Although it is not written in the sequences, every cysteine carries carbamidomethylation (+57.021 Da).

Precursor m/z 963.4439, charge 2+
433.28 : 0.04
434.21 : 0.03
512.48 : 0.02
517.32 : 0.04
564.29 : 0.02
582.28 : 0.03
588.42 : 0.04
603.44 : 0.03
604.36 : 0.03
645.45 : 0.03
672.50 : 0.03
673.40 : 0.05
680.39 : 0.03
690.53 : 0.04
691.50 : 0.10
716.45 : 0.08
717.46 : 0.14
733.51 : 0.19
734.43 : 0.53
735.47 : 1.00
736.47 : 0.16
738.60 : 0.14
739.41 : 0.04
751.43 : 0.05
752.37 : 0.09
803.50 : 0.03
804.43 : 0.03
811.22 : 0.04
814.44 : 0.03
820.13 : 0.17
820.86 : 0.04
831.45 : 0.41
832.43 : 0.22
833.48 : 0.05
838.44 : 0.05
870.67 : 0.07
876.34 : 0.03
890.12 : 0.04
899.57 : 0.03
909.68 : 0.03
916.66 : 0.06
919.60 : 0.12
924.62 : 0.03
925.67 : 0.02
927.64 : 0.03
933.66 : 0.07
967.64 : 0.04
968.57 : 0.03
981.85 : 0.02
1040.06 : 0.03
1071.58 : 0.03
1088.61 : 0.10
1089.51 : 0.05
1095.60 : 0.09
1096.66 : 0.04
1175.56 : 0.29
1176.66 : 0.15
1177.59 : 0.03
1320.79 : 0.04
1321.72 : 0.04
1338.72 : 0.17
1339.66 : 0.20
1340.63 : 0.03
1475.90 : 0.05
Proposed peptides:
#1 WTYHYSEKPMNWQR [99%]
Molecular formula: C89H120N24O23S
Monoisotopic mass: 1924.8679 Da
Cleavages seen: 9 of 13
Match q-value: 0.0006
Source protein: L-selectin (SELL, P14151)
Taxon: Homo sapiens
Observed mass: 1924.873 Da
Termini: one end was not made by the enzyme
Residues the ladder does not order: E7-K8, N11-R14
Identified fragments: {"433.28": "b3-18", "603.44": "y4", "716.45": "y5-18", "717.46": "y5-17", "733.51": "b5-18", "734.43": "y5", "738.60": "y11^2", "751.43": "b5", "814.44": "y6-17", "820.13": "y12^2", "831.45": "y6", "832.43": "y6 isotope", "838.44": "b6", "870.67": "y13^2", "1071.58": "y8-17", "1088.61": "y8", "1089.51": "y8 isotope", "1095.60": "b8", "1096.66": "b8 isotope", "1175.56": "y9 or b9-17", "1320.79": "y10-18", "1321.72": "y10-17", "1338.72": "y10", "1475.90": "y11"}

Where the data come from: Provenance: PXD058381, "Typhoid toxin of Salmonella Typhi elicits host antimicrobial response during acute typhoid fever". This sample is of Homo sapiens origin. Sample details: material: blood plasma, immunodepleted of 14 abundant proteins. For digestion, trypsin was used. The instrument in this experiment was LTQ Orbitrap Elite; ions were fragmented by CID. The fragment scans are low resolution (about ±0.5 m/z).